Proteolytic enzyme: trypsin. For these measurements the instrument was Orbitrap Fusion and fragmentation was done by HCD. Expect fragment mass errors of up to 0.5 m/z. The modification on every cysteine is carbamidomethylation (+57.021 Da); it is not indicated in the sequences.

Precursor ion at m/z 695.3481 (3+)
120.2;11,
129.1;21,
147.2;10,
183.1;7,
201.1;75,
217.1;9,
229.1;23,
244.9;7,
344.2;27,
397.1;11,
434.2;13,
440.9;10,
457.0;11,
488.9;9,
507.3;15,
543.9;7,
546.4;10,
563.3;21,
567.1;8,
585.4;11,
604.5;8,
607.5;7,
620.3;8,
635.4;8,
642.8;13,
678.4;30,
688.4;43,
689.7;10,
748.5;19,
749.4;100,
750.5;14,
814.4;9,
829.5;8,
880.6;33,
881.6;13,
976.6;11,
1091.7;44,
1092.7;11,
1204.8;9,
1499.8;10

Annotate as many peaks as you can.
749.4 -> y7 | 201.1 -> a2 | 1091.7 -> b9 | 880.6 -> y8 | 678.4 -> y6 | 344.2 -> b3 | 129.1 -> y1-H2O | 563.3 -> y5 | 434.2 -> y4 | 881.6 -> y8 M+1 | 585.4 -> b5 | 120.2 -> immonium F | 1092.7 -> b9 M+1 | 976.6 -> b8 | 689.7 -> parent-H2O+++ | 1499.8 -> y13 | 440.9 -> y8++ | 546.4 -> b9++ or y5-NH3 | 147.2 -> y1 | 1204.8 -> b10 | 814.4 -> y14++ | 488.9 -> b8++ or y9-NH3++ | 829.5 -> b7

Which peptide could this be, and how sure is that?
DLDLKPFFDLMADESTVK, probability 0.99

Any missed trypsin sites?
None present.

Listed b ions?
b3, b5, b7, b8, b9 and b10.